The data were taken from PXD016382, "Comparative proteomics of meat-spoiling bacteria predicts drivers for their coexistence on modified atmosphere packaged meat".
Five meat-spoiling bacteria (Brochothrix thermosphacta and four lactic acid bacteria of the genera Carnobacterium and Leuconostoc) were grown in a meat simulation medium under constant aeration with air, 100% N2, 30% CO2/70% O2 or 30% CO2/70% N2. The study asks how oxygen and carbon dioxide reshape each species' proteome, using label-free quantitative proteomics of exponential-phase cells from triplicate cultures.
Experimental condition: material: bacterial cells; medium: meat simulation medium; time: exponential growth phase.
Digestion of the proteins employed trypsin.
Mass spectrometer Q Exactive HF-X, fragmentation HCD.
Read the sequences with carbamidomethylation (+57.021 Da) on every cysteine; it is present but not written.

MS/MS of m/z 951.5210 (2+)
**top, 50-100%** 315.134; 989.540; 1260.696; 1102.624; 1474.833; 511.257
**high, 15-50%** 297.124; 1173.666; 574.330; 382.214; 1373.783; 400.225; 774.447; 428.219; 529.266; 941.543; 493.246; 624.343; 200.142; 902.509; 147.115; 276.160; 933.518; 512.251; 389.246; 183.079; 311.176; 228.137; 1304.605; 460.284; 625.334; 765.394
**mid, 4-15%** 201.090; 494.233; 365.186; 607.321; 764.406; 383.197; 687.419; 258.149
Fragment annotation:
147.115: y1+
276.160: y2+
389.246: y3+
460.284: y4+
574.330: y5+
687.419: y6+
774.447: y7+
902.509: y8+
989.540: y9+
1102.624: y10+
1173.666: y11+
1260.696: y12+
1373.783: y13+
1474.833: y14+
201.090: b2+
315.134: b3+
428.219: b4+
529.266: b5+
258.149: y2-H2O+
183.079: b2-H2O+
297.124: b3-H2O+
511.257: b5-H2O+
624.343: b6-H2O+
625.334: b6-NH3+
400.225: a4+
200.142: internal-NI-CO
228.137: internal-NI
Potential peptides:
#1 EANITLSAISQSINALEK: high
Chemical formula: C81H140N22O30; Calculated monoisotopic mass: 1901.0106 Da; Intensity explained: 80%; Bond coverage: 16 of 17; Residues whose order the peaks leave open: E1-A2